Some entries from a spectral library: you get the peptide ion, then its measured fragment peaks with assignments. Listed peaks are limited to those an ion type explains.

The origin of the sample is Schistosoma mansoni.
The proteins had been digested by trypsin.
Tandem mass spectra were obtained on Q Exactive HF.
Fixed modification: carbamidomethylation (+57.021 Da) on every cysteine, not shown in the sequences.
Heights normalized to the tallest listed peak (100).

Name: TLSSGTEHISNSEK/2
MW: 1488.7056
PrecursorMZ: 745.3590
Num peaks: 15
110.0717 4 imm H
129.1020 7 y1-H2O+
130.0860 6 y1-NH3+
147.1125 10 y1+
187.1438 100 a2+
215.1385 29 b2+
258.1439 4 y2-H2O+
284.1598 5 b3-H2O+
514.2349 6 y9-NH3++
564.2637 29 y5+
677.3444 14 y6+
814.3983 29 y7+
1101.5148 14 y10+
1188.5474 27 y11+
1275.5720 74 y12+
Estimated probability: 0.99

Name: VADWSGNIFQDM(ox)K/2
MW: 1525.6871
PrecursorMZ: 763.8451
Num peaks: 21
120.0807 13 imm F
129.1021 36 y1-H2O+
143.1176 45 a2+
147.1125 15 y1+
159.0911 75 imm W
171.1126 36 b2+
274.1182 44 WS internal
286.1383 59 b3+
294.1476 33 y2+
302.1122 15 DW internal
345.1771 10 y3-CH4SO+
391.1613 12 y3-H2O+
409.1749 31 y3+
473.2350 12 y4-CH4SO+
537.2318 16 y4+
620.3026 45 y5-CH4SO+
684.2987 43 y5+
904.4561 27 y8-CH4SO+
968.4496 47 y8+
991.4777 100 y9-CH4SO+
1055.4797 72 y9+
Estimated probability: 0.90